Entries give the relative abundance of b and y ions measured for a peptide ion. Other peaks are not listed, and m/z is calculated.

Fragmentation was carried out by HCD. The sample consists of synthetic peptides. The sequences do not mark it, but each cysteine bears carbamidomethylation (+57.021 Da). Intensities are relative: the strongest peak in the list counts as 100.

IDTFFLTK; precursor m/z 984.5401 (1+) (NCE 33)
147.1128	29	y1+
229.1183	31	b2+
248.1605	77	y2+
330.1660	98	b3+
361.2445	90	y3+
477.2344	75	b4+
508.3130	90	y4+
624.3028	100	b5+
655.3813	30	y5+
737.3868	14	b6+
756.4291	66	y6+
871.4560	12	y7+

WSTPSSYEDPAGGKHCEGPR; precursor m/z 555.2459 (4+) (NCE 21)
274.1186	7	b2+
309.6368	2	y5++
375.1663	4	b3+
389.1892	78	y11+++
427.5315	22	y12+++
470.5457	6	y13+++
470.7245	2	y8++
472.2191	1	b4+
499.2353	21	y9++
524.9001	6	y14+++
534.7538	16	y10++
553.9108	4	y15+++
559.2511	3	b5+
582.9215	2	y16+++
583.2802	100	y11++
615.2725	63	y17+++
640.7936	38	y12++
646.2831	7	b6+
648.9550	35	y18+++
677.9657	8	y19+++
705.3149	21	y13++
755.3253	3	y6+
786.8466	5	y14++
809.3464	4	b7+
830.3626	3	y15++
873.8787	2	y16++
922.4050	3	y17++
938.3890	3	b8+
1053.4160	11	b9+

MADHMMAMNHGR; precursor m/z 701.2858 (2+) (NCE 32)
175.1190	12	y1+
203.0849	5	b2+
232.1404	12	y2+
318.1118	4	b3+
369.1993	8	y3+
455.1707	34	b4+
474.2040	3	y8++
483.2422	13	y4+
542.7335	36	y9++
586.2112	30	b5+
600.2469	16	y10++
614.2827	20	y5+
635.7656	14	y11++
685.3198	45	y6+
717.2517	9	b6+
788.2888	6	b7+
816.3604	100	y7+
947.4008	89	y8+
1084.4597	10	y9+
1199.4867	8	y10+
1270.5238	3	y11+

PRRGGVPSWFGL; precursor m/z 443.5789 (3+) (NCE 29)
132.1019	43	y1+
189.1234	55	y2+
312.1904	4	b6++
336.1918	5	y3+
360.7168	2	b7++
404.2328	27	b8++
497.2725	100	b9++
570.8067	55	b10++
599.3174	71	b11++
623.3736	1	b6+
807.4584	1	b8+
993.5377	3	b9+

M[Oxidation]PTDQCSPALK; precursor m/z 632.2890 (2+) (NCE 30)
147.1128	56	y1+
245.0954	76	b2+
260.1969	35	y2+
331.2340	9	y3+
346.1431	12	b3+
428.2867	100	y4+
461.1701	9	b4+
510.2449	3	y9++
515.3188	59	y5+
558.7713	82	y10++
589.2286	9	b5+
675.3494	68	y6+
749.2593	3	b6+
803.4080	44	y7+
836.2913	9	b7+
918.4349	82	y8+
1004.3812	18	b9+
1019.4826	71	y9+
1116.5354	41	y10+

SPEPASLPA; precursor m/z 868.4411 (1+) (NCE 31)
185.0921	30	b2+
187.1077	51	y2+
314.1347	50	b3+
482.2245	53	b5+
555.3137	52	y6+
569.2566	51	b6+
682.3406	100	b7+

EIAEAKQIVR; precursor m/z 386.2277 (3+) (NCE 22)
175.1190	4	y1+
243.1339	2	b2+
274.1874	8	y2+
322.2161	6	y5++
357.7347	37	y6++
387.2714	11	y3+
422.2560	21	y7++
457.7745	100	y8++
514.3166	3	y9++
515.3300	12	y4+
643.4250	2	y5+
714.4621	4	y6+

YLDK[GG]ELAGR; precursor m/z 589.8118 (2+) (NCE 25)
175.1190	4	y1+
232.1404	29	y2+
277.1547	29	b2+
303.1775	32	y3+
392.1816	13	b3+
394.2247	7	y6++
416.2616	24	y4+
451.7382	49	y7++
508.2802	31	y8++
545.3042	36	y5+
634.3195	10	b4+
763.3621	11	b5+
787.4421	22	y6+
876.4462	13	b6+
902.4690	100	y7+
947.4833	14	b7+
1004.5048	2	b8+
1015.5531	9	y8+

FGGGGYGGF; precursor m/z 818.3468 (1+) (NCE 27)
166.0863	19	y1+
205.0972	10	b2+
223.1077	25	y2+
262.1186	11	b3+
280.1292	42	y3+
319.1401	14	b4+
376.1616	53	b5+
443.1925	68	y4+
500.2140	24	y5+
539.2249	100	b6+
557.2354	24	y6+
596.2463	49	b7+
614.2569	46	y7+
653.2678	37	b8+
671.2784	43	y8+

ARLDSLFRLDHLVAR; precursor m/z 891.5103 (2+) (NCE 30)
175.1190	13	y1+
456.2565	43	b4+
594.3302	7	b10++
595.3674	100	y5+
663.8857	10	y11++
768.9359	3	b13++
777.9412	3	y13++
804.4545	27	b14++
1187.6531	47	b10+
1326.7640	17	y11+

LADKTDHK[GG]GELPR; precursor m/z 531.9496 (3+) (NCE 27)
185.1284	18	b2+
272.1717	6	y2+
300.1554	7	b3+
385.2558	7	y3+
391.1956	6	b7++
407.2325	14	y6++
428.2504	4	b4+
475.7620	24	y7++
512.2645	33	b8++
514.2984	5	y4+
533.2755	4	y8++
540.7753	3	b9++
571.3198	40	y5+
583.7993	24	y9++
605.2966	4	b10++
644.3250	9	b6+
647.8467	24	y10++
661.8386	5	b11++
705.3602	100	y11++
740.8788	73	y12++
781.3839	11	b7+
813.4577	12	y6+
950.5167	12	y7+
1065.5436	2	y8+

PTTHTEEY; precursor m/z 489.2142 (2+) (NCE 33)
182.0812	100	y1+
199.1077	11	b2+
269.6346	13	b5++
300.1554	6	b3+
334.1559	36	b6++
398.6772	35	b7++
437.2143	20	b4+
538.2620	9	b5+
667.3046	21	b6+
678.2729	10	y5+
779.3206	12	y6+
796.3472	19	b7+
880.3683	17	y7+

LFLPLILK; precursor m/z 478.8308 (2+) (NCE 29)
147.1128	6	y1+
260.1969	8	y2+
261.1598	74	b2+
292.2125	5	y5++
348.7545	5	y6++
373.2809	6	y3+
374.2438	3	b3+
471.2966	4	b4+
486.3650	4	y4+
583.4178	89	y5+
696.5018	100	y6+
843.5703	37	y7+